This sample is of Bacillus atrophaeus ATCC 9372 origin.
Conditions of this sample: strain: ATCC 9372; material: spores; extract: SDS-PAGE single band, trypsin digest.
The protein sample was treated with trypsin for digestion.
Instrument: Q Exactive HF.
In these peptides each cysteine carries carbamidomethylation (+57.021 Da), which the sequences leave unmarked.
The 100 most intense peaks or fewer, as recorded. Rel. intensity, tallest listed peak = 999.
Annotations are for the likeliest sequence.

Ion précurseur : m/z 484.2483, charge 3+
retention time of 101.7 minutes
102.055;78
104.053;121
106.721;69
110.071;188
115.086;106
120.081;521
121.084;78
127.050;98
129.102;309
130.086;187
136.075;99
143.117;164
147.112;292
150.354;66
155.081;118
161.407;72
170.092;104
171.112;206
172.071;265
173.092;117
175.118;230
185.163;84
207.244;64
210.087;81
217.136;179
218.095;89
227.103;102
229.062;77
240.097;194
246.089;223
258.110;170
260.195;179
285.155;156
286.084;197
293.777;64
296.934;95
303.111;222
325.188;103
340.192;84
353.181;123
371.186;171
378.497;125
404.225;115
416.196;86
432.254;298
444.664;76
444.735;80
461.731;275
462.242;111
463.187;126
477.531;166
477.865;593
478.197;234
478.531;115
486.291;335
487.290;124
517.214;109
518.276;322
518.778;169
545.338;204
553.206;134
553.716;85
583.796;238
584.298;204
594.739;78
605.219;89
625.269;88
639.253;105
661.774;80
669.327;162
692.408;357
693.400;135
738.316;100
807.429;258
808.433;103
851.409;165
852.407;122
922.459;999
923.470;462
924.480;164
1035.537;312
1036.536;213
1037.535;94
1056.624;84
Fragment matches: y7 922.459, immonium F 120.081, y7 M+1 923.470, y5 692.408, y8^2 518.276, y8 1035.537, y3 432.254, y7^2 461.731, int GN 172.071, y6 807.429, y9^2 583.796, y1 175.118, int NM 246.089, int GNM 303.111, y8 M+1 1036.536, b2 171.112, y4 545.338, y9^2 M+1 584.298, y8^2 M+1 518.778, y7 M+2 924.480, a2 143.117, y11^2 669.327, b3 285.155, immonium M 104.053, y6^2 404.225, y6 M+1 808.433, y8 M+2 1037.535, int NM-CO 218.095, b4 416.196, immonium F M+1 121.084, immonium E 102.055
Likeliest peptide: LGNMIDDFLKER [confident]
Formula: C63H103N17O20S; Calculated monoisotopic mass: 1449.7286 Da; Precursor error: -3.8 ppm; Cleavages seen: 10 of 11; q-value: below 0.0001; Species: Bacillus atrophaeus; Measured neutral mass: 1449.723 Da; Order not shown by the fragments: K10-E11